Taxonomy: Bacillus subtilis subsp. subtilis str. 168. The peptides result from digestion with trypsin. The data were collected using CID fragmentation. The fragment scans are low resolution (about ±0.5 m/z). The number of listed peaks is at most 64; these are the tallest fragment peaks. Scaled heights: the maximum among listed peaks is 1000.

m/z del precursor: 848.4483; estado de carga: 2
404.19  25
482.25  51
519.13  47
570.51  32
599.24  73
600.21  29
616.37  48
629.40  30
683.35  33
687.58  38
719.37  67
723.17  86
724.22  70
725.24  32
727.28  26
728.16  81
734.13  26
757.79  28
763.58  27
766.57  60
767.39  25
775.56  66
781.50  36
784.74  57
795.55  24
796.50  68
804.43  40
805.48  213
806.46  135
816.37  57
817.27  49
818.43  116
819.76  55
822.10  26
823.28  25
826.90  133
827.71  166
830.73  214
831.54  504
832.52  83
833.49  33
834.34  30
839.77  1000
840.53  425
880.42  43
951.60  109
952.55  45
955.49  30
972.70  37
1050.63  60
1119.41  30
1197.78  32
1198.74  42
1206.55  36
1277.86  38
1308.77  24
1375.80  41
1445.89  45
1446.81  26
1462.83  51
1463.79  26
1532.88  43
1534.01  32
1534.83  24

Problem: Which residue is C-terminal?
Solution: K, lysine.

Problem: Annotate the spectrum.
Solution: b4-NH3 at 482.25, b5-NH3 at 629.40, y13^2 at 728.16, b7 at 816.37, p-H2O^2 at 839.77, y8 at 880.42, y9 at 951.60, y9 iso1 at 952.55, b8-NH3 at 955.49, b8 at 972.70, y10 at 1050.63, y11 at 1197.78, b10 at 1206.55, b11 at 1277.86, y12-H2O at 1308.77, b13 at 1462.83, b13 iso1 at 1463.79, b14-NH3 at 1532.88, b14-NH3 iso1 at 1534.01

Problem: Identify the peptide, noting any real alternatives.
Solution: QLQEFVARFSANASK
Assignment confidence: 0.99
Alternatives: none found

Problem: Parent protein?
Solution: Uncharacterized ABC transporter ATP-binding protein YkpA (ykpA, O31716), residues 264 to 278.

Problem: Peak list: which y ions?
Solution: y8, y9, y10, y11 and y13.